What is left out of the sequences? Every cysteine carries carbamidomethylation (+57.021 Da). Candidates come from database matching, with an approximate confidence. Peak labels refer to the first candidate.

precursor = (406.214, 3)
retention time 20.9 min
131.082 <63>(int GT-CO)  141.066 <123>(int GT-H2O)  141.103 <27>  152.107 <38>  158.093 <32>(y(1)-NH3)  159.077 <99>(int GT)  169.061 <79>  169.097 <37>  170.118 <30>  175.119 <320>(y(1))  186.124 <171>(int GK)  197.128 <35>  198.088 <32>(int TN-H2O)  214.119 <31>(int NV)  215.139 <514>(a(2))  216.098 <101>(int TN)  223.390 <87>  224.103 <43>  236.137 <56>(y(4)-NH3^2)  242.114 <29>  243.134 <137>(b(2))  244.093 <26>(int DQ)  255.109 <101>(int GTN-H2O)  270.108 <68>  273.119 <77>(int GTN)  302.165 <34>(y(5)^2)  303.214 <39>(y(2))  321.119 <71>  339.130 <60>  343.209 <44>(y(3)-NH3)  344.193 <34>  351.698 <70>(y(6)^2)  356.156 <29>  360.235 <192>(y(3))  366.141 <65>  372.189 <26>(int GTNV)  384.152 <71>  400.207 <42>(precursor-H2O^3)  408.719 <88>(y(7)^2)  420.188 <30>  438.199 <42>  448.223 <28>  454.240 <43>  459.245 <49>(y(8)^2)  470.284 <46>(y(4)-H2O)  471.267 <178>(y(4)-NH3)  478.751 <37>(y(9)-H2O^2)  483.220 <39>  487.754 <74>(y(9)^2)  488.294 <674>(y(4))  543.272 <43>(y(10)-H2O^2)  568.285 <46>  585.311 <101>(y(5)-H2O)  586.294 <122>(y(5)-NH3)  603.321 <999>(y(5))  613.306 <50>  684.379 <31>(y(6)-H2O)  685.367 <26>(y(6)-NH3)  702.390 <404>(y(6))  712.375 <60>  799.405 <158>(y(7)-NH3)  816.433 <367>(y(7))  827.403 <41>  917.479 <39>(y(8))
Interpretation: LEGTNVDQGKR [near certain, 99%]
PTMs: none; Chemical formula: C49H85N17O19; Theoretical neutral mass: 1215.6208 Da; Backbone bonds with an ion: 9 of 10; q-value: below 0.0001; From protein: Succinate--CoA ligase [ADP-forming] subunit beta, mitochondrial (KK1_006815, A0A151U4C2); Residues the ladder does not order: L1-E2

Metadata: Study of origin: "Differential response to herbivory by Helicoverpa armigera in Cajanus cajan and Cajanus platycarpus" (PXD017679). The biological source of the sample is Cajanus cajan. Conditions of this sample: material: leaf. Enzyme: trypsin. These spectra were measured on Q Exactive HF.